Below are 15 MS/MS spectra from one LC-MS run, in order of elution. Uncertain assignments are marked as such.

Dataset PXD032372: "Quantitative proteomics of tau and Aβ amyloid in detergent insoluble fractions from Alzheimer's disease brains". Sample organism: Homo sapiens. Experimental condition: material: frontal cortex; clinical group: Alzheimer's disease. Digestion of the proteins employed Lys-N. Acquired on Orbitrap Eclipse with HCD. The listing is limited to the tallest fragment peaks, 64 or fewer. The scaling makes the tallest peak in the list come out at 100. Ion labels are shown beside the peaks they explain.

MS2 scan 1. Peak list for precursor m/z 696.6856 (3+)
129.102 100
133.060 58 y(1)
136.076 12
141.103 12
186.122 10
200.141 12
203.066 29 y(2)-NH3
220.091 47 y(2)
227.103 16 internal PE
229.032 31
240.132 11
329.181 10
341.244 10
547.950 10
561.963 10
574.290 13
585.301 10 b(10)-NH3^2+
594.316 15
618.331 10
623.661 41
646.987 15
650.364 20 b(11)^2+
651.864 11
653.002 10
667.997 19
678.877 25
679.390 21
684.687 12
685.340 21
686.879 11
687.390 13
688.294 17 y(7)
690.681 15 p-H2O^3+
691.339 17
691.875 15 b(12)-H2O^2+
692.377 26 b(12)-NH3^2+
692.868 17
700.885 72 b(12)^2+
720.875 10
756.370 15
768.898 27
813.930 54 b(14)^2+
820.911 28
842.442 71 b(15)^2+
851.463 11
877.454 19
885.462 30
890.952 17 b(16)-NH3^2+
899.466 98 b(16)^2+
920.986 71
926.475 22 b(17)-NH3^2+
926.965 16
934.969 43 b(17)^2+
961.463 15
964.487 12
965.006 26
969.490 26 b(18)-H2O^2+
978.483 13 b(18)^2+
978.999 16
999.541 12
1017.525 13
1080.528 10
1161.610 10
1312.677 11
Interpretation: KSSRERPPTFLTPEGNASN
Estimated confidence: 0.90
Other contenders: none in contention
Monoisotopic mass: 2087.0396 Da
Explained intensity: 44%
Organism: Homo sapiens
Neutral mass: 2087.035 Da

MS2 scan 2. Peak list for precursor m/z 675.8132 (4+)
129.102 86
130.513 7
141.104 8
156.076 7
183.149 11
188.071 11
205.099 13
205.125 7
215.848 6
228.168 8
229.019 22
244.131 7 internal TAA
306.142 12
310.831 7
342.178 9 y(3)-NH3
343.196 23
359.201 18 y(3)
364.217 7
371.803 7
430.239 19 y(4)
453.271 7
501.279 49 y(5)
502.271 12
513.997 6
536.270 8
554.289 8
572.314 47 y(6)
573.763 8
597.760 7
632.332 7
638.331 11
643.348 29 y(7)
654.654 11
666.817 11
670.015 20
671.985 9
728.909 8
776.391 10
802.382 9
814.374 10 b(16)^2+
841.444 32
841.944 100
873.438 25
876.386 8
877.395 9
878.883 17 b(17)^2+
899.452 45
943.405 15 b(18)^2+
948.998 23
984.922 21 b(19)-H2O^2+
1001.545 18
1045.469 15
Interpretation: KAFYGSEEDEAKGAGSEETAAAAAPSR
Estimated confidence: 0.90
Other contenders: none in contention
Monoisotopic mass: 2699.2311 Da
Explained intensity: 26%
Organism: Homo sapiens
Neutral mass: 2699.224 Da

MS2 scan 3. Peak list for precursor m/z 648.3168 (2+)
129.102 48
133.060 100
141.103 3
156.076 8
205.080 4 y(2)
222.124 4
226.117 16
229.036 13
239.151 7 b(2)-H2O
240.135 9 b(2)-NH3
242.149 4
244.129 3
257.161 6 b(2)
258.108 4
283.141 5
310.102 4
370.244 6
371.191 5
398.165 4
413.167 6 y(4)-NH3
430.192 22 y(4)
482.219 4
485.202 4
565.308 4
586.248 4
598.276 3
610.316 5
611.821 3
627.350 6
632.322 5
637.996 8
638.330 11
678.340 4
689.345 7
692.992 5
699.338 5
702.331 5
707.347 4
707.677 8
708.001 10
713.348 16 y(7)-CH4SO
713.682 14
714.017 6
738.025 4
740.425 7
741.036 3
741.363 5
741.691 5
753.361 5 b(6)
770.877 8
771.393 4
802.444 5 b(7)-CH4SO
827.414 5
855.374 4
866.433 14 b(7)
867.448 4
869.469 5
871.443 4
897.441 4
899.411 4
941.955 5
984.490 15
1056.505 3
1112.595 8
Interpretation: KQVYM[Oxidation]SLPQGE
Estimated confidence: 0.90
Other contenders: none in contention
Monoisotopic mass: 1294.6227 Da
Explained intensity: 17%
Organism: Homo sapiens
Neutral mass: 1294.619 Da

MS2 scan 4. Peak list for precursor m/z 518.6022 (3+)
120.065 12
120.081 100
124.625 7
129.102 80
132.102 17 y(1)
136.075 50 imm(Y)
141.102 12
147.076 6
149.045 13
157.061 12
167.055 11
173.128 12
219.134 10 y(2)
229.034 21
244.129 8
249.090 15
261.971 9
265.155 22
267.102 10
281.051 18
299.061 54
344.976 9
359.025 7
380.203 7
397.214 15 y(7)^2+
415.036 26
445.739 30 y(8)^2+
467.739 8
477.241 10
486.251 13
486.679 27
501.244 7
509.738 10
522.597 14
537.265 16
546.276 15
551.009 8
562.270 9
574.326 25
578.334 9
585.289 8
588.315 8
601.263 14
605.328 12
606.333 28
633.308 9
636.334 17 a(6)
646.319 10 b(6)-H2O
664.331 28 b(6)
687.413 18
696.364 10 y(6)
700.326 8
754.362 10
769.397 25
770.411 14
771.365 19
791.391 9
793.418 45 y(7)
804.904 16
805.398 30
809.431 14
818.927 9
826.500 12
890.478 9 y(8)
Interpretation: KYDSGIPPYSRASL
Estimated confidence: 0.90
Other contenders: none in contention
Monoisotopic mass: 1552.7886 Da
Explained intensity: 21%
Organism: Homo sapiens
Neutral mass: 1552.785 Da

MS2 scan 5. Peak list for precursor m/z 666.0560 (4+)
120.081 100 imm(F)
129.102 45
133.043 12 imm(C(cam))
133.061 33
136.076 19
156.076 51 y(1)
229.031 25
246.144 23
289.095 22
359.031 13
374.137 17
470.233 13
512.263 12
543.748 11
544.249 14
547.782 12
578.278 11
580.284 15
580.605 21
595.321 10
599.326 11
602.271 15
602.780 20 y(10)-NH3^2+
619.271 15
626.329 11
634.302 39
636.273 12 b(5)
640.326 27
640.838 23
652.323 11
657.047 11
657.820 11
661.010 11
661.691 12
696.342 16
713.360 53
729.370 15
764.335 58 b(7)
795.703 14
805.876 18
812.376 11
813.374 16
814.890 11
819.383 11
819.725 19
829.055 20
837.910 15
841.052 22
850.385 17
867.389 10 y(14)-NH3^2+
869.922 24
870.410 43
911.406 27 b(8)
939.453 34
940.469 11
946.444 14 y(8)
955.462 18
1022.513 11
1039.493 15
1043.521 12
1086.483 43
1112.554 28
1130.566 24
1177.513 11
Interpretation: KAC[Carbamidomethyl]EFAGFQC[Carbamidomethyl]QIQFGPHNEQKH
Estimated confidence: 0.60
Other contenders: none in contention
Neutral mass: 2660.195 Da

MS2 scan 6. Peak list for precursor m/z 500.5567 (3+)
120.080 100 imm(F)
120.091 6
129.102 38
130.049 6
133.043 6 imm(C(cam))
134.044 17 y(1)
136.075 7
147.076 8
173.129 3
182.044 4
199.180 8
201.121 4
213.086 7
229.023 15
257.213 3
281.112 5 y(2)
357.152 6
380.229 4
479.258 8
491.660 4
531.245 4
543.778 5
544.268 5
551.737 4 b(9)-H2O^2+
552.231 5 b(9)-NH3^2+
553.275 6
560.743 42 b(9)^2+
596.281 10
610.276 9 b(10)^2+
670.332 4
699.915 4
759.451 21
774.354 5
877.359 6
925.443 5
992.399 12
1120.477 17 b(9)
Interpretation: KDGTRWC[Carbamidomethyl]TDVFD
Estimated confidence: 0.90
Other contenders: none in contention
Monoisotopic mass: 1498.6511 Da
Explained intensity: 48%
Organism: Homo sapiens
Neutral mass: 1498.648 Da

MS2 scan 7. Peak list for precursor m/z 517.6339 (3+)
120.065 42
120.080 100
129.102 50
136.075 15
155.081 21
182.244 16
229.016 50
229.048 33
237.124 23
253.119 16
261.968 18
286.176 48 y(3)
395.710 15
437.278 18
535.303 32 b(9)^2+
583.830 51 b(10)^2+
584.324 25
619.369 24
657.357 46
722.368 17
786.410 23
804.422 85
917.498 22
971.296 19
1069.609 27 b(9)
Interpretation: KETQRLLAEPVPGI
Estimated confidence: 0.60
Other contenders: none in contention
Neutral mass: 1549.880 Da

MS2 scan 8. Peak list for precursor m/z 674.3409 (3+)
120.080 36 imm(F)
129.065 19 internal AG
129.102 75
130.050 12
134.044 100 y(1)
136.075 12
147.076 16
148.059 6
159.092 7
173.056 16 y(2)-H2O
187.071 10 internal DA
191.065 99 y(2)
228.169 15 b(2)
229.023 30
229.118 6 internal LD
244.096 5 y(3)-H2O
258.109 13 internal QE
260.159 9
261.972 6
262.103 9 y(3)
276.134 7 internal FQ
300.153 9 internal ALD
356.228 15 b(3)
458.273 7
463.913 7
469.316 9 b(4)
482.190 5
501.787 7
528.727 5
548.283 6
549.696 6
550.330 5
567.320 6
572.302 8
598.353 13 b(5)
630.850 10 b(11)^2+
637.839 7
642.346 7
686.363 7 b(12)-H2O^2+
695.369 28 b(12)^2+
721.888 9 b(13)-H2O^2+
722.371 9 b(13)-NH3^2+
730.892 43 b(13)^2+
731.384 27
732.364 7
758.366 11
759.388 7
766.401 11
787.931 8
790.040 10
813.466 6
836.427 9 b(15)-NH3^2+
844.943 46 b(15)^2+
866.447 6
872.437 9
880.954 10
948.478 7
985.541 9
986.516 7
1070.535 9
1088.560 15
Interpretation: VKQIESKTAFQEALDAAGD
Estimated confidence: 0.99
Other contenders: none in contention
Monoisotopic mass: 2020.0113 Da
Explained intensity: 57%
Organism: Homo sapiens
Neutral mass: 2020.001 Da

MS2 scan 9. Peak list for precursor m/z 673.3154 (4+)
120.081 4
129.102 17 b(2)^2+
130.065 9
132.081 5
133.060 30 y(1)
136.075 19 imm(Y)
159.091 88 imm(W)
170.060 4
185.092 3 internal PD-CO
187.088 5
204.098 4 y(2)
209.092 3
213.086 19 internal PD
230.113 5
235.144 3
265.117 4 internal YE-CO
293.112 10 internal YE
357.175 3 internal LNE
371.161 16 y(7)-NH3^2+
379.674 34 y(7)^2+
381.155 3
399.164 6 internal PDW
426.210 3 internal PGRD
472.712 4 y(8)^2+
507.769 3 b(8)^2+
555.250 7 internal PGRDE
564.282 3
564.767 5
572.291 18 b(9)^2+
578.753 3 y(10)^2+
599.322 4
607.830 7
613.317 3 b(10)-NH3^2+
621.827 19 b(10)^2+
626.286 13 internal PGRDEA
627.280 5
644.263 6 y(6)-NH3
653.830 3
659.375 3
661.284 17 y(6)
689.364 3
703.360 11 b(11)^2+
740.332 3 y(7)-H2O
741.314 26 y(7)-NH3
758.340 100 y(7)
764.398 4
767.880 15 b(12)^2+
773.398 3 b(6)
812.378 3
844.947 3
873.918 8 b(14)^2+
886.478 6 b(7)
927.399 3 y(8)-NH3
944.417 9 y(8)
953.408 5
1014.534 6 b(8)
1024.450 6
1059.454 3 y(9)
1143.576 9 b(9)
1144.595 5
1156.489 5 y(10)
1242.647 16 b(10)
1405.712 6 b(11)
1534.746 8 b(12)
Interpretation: KKLNEC[Carbamidomethyl]LQEVYEPDWPGRDEAN
Estimated confidence: 0.99
Other contenders: none in contention
Monoisotopic mass: 2689.2442 Da
Explained intensity: 85%
Organism: Homo sapiens
Neutral mass: 2689.232 Da

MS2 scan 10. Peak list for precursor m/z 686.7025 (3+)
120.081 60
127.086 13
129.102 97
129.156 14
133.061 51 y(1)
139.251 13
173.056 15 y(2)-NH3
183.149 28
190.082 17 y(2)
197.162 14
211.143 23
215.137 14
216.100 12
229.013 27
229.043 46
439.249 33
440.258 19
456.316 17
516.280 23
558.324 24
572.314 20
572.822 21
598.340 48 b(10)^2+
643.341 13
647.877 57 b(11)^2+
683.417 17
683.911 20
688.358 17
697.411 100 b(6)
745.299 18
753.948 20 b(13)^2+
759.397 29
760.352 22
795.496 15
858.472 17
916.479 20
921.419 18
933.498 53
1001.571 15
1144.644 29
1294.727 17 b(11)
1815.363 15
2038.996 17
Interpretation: KLNEVIRQVDVVITC[Carbamidomethyl]TGN
Estimated confidence: 0.90
Other contenders: none in contention
Monoisotopic mass: 2057.0939 Da
Explained intensity: 28%
Organism: Homo sapiens
Neutral mass: 2057.086 Da

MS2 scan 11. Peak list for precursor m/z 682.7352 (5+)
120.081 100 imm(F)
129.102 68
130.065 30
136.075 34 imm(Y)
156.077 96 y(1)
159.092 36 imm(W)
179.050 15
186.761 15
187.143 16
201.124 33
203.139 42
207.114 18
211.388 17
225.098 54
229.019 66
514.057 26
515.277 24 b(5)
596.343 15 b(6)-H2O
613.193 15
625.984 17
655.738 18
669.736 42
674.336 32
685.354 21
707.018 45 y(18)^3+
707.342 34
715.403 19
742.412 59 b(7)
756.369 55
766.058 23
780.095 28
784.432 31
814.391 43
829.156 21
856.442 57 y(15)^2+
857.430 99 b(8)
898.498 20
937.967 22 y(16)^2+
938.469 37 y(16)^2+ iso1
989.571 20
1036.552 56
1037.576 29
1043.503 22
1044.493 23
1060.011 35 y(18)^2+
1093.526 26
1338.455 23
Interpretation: KLGESVQDLSSFDEYSSELKSGRLEWSPVH
Estimated confidence: 0.60
Other contenders: none in contention
Neutral mass: 3408.640 Da

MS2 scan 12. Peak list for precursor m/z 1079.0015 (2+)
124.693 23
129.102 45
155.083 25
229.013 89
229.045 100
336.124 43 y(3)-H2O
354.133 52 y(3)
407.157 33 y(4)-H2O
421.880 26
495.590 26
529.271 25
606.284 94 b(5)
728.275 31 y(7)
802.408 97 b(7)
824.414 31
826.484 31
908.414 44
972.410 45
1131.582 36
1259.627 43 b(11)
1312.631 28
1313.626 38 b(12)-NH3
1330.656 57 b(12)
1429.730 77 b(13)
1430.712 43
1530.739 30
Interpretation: KQDSFPVSLEQAVTDSAM[Oxidation]TS
Estimated confidence: 0.90
Other contenders: none in contention
Monoisotopic mass: 2155.9943 Da
Explained intensity: 47%
Organism: Homo sapiens
Neutral mass: 2155.988 Da

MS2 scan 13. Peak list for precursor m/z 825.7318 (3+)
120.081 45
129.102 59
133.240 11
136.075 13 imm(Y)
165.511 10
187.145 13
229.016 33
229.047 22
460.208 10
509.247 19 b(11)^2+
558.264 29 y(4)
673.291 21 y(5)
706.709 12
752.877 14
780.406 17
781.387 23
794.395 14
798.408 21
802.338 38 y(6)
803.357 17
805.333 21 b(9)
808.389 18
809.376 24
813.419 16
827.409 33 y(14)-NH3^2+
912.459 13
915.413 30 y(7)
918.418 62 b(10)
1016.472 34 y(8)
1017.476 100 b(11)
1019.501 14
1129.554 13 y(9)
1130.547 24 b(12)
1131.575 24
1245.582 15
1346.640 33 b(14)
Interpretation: KGGSDSDASLVITDLTLEDYGRY
Estimated confidence: 0.90
Other contenders: none in contention
Monoisotopic mass: 2474.1813 Da
Explained intensity: 51%
Organism: Homo sapiens
Neutral mass: 2474.174 Da

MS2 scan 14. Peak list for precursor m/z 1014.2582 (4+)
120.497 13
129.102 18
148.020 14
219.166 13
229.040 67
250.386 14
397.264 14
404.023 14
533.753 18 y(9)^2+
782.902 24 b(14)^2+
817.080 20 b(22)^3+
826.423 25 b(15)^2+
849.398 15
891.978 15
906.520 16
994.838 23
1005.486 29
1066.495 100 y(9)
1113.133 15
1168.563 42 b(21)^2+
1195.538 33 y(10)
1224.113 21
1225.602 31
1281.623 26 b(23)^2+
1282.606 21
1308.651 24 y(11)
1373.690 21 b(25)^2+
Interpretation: KQFMRQAAYQAGLASPENSEQLIIALEPEAASIYC[Carbamidomethyl]R
Estimated confidence: 0.60
Other contenders: none in contention
Neutral mass: 4053.004 Da

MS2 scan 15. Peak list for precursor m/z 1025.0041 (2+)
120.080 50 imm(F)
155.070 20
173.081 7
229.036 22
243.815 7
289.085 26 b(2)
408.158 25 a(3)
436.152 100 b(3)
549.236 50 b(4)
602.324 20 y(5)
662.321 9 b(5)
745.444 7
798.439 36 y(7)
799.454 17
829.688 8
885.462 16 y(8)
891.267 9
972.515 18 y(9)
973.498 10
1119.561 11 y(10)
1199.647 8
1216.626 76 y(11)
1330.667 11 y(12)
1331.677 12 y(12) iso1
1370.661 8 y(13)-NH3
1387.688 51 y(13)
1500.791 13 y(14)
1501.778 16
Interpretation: [Acetyl]-MDFLLGNPFSSPVGQRIE
Estimated confidence: 0.99
Other contenders: none in contention
Monoisotopic mass: 2048.0037 Da
Explained intensity: 80%
Organism: Homo sapiens
Neutral mass: 2047.994 Da